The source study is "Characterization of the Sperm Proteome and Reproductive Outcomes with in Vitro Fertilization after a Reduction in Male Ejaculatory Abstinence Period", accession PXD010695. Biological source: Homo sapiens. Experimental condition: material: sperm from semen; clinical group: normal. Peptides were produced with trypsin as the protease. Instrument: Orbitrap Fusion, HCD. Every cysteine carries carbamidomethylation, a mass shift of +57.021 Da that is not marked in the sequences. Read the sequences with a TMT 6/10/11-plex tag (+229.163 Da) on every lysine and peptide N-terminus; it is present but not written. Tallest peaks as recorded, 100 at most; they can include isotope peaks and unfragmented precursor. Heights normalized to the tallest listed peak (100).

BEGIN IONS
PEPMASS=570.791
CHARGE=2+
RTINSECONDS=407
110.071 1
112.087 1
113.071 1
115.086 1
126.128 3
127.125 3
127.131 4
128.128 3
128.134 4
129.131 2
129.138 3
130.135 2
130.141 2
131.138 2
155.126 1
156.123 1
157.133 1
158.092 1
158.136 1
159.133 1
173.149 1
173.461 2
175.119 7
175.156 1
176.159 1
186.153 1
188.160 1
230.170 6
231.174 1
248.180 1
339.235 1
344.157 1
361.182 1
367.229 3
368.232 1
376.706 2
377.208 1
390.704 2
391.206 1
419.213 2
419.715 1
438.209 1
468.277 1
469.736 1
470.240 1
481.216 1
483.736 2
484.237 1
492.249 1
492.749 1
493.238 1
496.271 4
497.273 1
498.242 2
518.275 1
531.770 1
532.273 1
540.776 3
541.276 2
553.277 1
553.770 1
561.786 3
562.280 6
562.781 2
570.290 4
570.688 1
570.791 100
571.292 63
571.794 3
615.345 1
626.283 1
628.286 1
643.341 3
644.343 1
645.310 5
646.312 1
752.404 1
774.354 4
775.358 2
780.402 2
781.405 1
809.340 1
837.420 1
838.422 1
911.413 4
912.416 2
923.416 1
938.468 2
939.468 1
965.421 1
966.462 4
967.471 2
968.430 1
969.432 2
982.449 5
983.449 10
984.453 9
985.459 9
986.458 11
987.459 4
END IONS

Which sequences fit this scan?
HEFHGER
Chance of being right: 0.99

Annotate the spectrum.
m/z 110.071: imm(H)
m/z 112.087: imm(R-NH3)
m/z 126.128: reporter ion
m/z 127.125: reporter ion
m/z 127.131: reporter ion
m/z 128.128: reporter ion
m/z 128.134: reporter ion
m/z 129.131: reporter ion
m/z 129.138: reporter ion
m/z 130.135: reporter ion
m/z 130.141: reporter ion
m/z 131.138: reporter ion
m/z 158.092: y1-NH3
m/z 175.119: y1
m/z 230.170: whole tag
m/z 231.174: whole tag iso1
m/z 339.235: a1
m/z 344.157: y3-NH3
m/z 361.182: y3
m/z 367.229: b1
m/z 368.232: b1 iso1
m/z 390.704: b4^2
m/z 391.206: b4^2 iso1
m/z 419.213: b5^2
m/z 419.715: b5^2 iso1
m/z 468.277: a2
m/z 481.216: y4-NH3
m/z 483.736: b6^2
m/z 484.237: b6^2 iso1
m/z 496.271: b2
m/z 497.273: b2 iso1
m/z 498.242: y4
m/z 561.786: precursor-H2O^2
m/z 562.280: precursor-NH3^2
m/z 562.781: precursor-NH3^2 iso1
m/z 570.791: precursor^2
m/z 571.292: precursor^2 iso1
m/z 571.794: precursor^2 iso2
m/z 615.345: a3
m/z 628.286: y5-NH3
m/z 643.341: b3
m/z 644.343: b3 iso1
m/z 645.310: y5
m/z 646.312: y5 iso1
m/z 752.404: a4
m/z 774.354: y6
m/z 775.358: y6 iso1
m/z 780.402: b4
m/z 781.405: b4 iso1
m/z 837.420: b5
m/z 838.422: b5 iso1
m/z 938.468: a6
m/z 939.468: a6 iso1
m/z 966.462: b6
m/z 967.471: b6 iso1